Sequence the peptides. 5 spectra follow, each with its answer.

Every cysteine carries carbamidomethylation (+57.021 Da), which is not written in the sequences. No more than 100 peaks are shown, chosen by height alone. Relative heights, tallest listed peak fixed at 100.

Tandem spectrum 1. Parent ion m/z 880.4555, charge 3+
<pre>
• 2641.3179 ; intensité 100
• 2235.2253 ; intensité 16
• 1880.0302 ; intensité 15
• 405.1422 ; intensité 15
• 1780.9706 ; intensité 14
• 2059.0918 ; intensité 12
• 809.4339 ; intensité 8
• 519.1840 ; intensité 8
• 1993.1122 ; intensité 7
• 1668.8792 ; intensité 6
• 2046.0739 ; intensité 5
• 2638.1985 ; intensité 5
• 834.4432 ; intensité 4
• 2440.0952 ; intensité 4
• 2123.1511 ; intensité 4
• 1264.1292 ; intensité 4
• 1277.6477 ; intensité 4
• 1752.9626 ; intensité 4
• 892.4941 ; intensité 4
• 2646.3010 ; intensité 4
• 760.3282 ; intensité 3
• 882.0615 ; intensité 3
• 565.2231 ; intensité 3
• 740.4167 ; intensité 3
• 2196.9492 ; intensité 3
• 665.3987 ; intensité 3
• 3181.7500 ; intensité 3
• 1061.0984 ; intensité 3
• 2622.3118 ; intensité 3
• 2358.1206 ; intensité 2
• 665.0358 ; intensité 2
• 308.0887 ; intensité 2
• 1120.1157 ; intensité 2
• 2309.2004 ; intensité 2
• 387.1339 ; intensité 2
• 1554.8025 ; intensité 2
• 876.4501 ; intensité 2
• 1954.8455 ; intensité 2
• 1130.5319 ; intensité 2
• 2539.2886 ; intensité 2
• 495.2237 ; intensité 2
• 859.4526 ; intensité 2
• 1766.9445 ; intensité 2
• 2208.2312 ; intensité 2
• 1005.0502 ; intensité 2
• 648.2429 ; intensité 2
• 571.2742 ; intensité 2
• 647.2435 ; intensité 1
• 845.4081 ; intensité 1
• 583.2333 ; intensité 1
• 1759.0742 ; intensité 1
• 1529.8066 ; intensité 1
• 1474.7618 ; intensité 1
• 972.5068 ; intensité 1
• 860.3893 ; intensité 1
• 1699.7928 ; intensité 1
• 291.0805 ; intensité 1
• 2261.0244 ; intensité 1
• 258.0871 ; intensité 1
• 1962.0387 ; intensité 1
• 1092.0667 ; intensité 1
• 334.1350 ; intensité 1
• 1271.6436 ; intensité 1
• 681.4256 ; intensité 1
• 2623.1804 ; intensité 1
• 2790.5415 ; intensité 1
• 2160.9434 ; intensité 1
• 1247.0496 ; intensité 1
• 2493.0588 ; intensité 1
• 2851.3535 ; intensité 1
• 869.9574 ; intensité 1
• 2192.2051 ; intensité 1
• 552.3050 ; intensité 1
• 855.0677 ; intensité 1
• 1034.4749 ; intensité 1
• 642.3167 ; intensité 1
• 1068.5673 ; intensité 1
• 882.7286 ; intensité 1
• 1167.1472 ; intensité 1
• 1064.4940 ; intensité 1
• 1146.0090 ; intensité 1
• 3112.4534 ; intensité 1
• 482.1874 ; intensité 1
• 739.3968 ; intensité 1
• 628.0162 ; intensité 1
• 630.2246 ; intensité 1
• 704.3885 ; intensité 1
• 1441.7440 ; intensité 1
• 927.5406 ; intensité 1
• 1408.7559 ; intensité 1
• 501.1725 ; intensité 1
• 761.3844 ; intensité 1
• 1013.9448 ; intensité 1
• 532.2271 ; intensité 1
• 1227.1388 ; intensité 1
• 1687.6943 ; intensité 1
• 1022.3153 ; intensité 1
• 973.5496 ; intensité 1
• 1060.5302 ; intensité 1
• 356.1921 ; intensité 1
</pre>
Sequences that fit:
1) KHEIMVAPDKEYLLIVIQNPCE, probability 90%
Modified residues: only the fixed ones
Intensity explained: 30%
Explained peaks:
* 308.0887 = y2
* 356.1921 = int. IQN
* 387.1339 = y3-H2O
* 405.1422 = y3
* 501.1725 = y4-H2O
* 519.1840 = y4
* 630.2246 = y5-NH3
* 647.2435 = y5
* 760.3282 = y6
* 809.4339 = b7
* 834.4432 = b14 2+
* 1061.0984 = b18 2+
* 1554.8025 = b13
* 1752.9626 = a15
* 1780.9706 = b15
* 1880.0302 = b16
* 1993.1122 = b17
* 2235.2253 = b19

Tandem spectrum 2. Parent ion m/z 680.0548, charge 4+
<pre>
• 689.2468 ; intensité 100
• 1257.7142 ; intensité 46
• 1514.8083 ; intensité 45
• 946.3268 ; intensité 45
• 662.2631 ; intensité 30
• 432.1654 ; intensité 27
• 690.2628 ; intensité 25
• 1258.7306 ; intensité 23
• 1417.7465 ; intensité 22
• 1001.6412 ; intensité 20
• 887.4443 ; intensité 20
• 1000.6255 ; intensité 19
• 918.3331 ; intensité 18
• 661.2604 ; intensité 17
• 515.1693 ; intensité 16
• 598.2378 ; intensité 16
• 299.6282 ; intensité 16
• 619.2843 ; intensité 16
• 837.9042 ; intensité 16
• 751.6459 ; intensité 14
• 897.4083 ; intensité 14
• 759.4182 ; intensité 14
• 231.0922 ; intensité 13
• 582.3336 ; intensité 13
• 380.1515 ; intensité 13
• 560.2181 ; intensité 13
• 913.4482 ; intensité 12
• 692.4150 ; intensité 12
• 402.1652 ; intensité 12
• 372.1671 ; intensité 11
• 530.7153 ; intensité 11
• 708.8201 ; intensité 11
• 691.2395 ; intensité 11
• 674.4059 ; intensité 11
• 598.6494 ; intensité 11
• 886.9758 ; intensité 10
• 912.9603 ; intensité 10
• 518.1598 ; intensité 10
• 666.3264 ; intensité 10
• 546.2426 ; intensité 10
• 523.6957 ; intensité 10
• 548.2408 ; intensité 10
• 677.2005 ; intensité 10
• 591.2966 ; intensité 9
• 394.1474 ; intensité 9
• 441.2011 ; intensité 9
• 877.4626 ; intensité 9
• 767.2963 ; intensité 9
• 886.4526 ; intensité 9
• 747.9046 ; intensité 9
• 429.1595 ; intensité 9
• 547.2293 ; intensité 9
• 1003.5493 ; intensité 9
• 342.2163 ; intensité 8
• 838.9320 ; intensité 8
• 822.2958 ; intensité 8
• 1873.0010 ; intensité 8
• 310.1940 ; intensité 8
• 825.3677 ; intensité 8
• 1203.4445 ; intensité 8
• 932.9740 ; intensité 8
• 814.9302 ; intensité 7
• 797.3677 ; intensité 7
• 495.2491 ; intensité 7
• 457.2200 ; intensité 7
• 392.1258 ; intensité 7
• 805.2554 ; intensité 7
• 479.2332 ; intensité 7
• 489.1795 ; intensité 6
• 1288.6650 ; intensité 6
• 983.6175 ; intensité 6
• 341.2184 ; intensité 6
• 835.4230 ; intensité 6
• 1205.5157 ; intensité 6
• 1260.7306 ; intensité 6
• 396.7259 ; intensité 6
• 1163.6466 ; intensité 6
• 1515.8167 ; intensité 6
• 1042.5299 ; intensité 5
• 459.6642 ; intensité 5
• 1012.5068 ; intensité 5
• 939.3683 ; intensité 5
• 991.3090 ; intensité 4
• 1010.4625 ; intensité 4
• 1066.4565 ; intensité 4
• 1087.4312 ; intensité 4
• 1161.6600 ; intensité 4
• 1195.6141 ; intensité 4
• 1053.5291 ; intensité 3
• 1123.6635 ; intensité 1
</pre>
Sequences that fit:
1) DRCPCPCPCPCPCPVIRPPPPK, probability 90%
Modified residues: only the fixed ones
Intensity explained: 35%
Explained peaks:
* 341.2184 = y3
* 432.1654 = b3
* 591.2966 = y15 3+
* 674.4059 = y6-NH3
* 689.2468 = b5
* 825.3677 = b20 3+
* 837.9042 = y14 2+
* 886.4526 = y15 2+
* 918.3331 = a7
* 946.3268 = b7
* 983.6175 = y9-NH3
* 1000.6255 = y9
* 1257.7142 = y11
* 1417.7465 = y12
* 1514.8083 = y13
* 1515.8167 = y13 isotope

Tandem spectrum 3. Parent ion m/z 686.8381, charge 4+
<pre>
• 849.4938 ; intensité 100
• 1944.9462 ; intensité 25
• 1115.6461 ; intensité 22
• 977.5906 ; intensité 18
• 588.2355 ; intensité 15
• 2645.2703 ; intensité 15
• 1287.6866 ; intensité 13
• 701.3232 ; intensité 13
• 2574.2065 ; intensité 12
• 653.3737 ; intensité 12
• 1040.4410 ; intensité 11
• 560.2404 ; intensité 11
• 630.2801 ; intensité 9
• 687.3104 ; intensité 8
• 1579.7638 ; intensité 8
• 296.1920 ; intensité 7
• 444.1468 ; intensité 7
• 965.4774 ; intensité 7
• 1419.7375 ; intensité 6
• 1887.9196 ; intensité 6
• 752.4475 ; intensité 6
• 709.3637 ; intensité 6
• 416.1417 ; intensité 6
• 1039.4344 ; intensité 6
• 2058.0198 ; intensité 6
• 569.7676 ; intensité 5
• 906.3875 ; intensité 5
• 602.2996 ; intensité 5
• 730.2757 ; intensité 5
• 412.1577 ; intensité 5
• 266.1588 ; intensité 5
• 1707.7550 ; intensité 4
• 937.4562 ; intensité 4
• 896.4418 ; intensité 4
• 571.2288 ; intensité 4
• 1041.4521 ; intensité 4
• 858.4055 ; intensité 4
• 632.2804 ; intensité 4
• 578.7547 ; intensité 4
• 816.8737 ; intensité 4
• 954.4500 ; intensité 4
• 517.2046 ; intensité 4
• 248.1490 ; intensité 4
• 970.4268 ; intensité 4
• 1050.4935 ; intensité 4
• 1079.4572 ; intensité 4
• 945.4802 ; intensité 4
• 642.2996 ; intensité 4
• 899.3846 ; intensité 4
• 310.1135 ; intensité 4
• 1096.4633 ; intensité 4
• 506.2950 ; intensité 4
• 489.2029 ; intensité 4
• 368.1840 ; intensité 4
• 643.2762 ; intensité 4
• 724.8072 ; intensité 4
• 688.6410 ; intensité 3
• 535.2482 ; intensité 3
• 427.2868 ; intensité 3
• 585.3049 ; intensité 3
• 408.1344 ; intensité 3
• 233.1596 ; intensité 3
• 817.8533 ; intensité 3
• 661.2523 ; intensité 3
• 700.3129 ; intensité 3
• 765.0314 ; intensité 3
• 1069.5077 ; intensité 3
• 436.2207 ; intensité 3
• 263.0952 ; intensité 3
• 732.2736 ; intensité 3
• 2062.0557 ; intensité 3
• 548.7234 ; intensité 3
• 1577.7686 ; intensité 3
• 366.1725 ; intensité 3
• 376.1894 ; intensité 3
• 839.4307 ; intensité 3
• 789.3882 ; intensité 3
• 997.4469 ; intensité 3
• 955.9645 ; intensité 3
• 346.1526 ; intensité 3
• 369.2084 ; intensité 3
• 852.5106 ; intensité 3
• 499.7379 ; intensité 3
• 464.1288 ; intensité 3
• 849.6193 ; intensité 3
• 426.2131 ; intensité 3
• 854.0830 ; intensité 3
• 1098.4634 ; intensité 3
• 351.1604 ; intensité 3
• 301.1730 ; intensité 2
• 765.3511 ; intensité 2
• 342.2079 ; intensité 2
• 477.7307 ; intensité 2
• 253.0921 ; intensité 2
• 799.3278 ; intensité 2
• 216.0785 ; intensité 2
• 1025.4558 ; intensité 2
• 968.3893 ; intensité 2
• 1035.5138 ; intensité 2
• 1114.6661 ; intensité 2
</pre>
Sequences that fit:
1) VATYDHIGPNVCMGDHKPVFLAFR, probability 99%
Modified residues: only the fixed ones
Intensity explained: 39%
Explained peaks:
* 310.1135 = int. GDH
* 366.1725 = int. DHI
* 376.1894 = y3-NH3
* 477.7307 = b9 2+
* 517.2046 = int. TYDH
* 653.3737 = y5
* 709.3637 = y12 2+
* 752.4475 = y6
* 789.3882 = y13 2+
* 849.4938 = y7
* 954.4500 = b9
* 977.5906 = y8
* 1050.4935 = b10-H2O
* 1114.6661 = y9
* 1577.7686 = y13
* 1887.9196 = y16
* 1944.9462 = y17
* 2058.0198 = y18
* 2574.2065 = y22
* 2645.2703 = y23

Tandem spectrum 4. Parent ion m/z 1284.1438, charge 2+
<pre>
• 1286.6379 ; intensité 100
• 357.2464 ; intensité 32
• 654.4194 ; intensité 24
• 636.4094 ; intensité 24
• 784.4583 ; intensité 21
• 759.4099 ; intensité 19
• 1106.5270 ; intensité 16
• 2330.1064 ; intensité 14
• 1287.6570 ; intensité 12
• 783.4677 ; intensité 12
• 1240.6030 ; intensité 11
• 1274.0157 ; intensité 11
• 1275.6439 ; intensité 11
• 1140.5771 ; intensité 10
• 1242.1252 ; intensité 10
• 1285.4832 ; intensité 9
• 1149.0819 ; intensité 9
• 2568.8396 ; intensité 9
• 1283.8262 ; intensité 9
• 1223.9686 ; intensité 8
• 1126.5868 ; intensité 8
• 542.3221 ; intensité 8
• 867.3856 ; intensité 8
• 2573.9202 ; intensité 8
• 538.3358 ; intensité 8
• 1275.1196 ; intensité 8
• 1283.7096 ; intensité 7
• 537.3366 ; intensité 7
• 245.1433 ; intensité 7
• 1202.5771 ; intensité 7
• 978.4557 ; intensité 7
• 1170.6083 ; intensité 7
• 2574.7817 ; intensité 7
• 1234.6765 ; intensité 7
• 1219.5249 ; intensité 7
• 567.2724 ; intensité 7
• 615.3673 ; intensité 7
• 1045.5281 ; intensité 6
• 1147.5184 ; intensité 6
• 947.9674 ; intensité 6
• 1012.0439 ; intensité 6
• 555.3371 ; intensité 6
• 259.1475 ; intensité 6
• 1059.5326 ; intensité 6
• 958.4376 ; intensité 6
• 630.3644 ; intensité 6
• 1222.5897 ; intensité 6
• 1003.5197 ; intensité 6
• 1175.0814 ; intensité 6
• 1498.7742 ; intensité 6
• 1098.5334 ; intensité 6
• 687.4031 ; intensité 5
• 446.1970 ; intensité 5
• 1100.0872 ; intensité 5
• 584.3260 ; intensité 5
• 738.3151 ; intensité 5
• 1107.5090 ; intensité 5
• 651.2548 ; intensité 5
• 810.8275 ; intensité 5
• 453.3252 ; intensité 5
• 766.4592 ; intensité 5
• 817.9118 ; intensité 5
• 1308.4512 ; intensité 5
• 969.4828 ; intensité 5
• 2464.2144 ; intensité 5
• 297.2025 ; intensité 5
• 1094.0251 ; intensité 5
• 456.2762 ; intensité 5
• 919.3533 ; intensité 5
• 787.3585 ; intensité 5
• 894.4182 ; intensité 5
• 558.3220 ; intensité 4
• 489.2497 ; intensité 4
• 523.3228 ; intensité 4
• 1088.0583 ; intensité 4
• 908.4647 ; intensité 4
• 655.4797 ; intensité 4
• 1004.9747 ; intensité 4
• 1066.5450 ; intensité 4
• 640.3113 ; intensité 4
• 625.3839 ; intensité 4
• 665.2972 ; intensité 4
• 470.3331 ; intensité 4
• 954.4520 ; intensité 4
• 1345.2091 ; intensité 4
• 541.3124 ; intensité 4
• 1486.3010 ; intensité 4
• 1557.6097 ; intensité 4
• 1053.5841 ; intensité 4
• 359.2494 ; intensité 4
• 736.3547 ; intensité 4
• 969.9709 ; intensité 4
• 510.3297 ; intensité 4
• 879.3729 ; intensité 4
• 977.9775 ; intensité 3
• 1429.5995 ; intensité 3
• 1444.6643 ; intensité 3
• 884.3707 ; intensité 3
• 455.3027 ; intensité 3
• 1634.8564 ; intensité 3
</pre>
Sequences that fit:
1) VQLLTVEPMDKEDYFECIPLK, probability 90%
Modified residues: only the fixed ones
Intensity explained: 23%
Explained peaks:
* 357.2464 = y3
* 470.3331 = y4
* 537.3366 = b5-H2O
* 538.3358 = b5-NH3
* 630.3644 = y5
* 636.4094 = b6-H2O
* 654.4194 = b6
* 759.4099 = y6
* 783.4677 = b7
* 969.4828 = b16 2+
* 1126.5868 = b10
* 1202.5771 = b20-NH3 2+
* 1275.1196 = parent-H2O 2+
* 1275.6439 = parent-NH3 2+
* 1498.7742 = b13

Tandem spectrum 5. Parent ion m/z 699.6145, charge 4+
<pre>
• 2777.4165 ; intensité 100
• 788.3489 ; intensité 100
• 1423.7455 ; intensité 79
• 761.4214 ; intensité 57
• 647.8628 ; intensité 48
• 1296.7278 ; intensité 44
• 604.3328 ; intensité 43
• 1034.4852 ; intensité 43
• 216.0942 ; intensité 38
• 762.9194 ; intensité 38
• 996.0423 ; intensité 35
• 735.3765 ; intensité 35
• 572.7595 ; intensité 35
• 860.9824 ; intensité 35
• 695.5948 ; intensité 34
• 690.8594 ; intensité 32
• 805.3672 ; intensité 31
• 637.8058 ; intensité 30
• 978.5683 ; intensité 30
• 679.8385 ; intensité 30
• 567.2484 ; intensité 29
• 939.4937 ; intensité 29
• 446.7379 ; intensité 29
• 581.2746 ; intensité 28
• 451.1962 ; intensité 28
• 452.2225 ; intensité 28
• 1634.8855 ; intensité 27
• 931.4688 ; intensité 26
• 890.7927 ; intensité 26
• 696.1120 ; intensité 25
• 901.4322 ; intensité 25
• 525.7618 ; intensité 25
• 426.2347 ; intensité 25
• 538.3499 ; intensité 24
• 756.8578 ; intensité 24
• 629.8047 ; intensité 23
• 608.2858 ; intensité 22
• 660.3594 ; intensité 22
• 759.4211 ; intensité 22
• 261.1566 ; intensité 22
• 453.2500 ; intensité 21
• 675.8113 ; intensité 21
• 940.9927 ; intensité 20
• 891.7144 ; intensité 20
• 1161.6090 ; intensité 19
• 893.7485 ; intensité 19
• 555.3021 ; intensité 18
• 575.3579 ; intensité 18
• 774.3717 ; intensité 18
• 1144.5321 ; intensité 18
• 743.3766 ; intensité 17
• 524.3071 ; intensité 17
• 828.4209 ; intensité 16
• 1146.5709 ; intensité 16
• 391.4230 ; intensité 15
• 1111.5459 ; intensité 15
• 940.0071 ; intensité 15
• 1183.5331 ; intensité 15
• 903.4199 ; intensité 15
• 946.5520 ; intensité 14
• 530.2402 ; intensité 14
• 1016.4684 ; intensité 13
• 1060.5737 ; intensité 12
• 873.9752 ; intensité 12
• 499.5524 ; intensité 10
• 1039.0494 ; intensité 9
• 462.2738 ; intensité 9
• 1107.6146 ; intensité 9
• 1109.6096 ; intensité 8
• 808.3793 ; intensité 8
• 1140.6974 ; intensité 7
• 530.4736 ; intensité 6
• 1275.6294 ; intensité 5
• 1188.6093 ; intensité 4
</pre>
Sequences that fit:
1) QMNRQFIDQLVESVMKLCLIMAK, probability 90%
Modified residues: only the fixed ones
Intensity explained: 28%
Explained peaks:
* 462.2738 = y4
* 530.2402 = b4
* 572.7595 = b9-NH3 2+
* 575.3579 = y5
* 581.2746 = b9 2+
* 637.8058 = b10 2+
* 735.3765 = y6
* 761.4214 = y13 2+
* 788.3489 = b6-NH3
* 805.3672 = b6
* 901.4322 = b7-NH3
* 939.4937 = y16 2+
* 996.0423 = y17 2+
* 1016.4684 = b8-NH3
* 1060.5737 = y18-H2O 2+
* 1107.6146 = y9
* 1144.5321 = b9-NH3
* 1634.8855 = y14

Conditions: Sample source (organism): Mus musculus. The sample was digested using trypsin. Instrument used: timsTOF Pro. These are deconvoluted peaks, so an ion of higher charge, the precursor included, can appear at its 1+ m/z.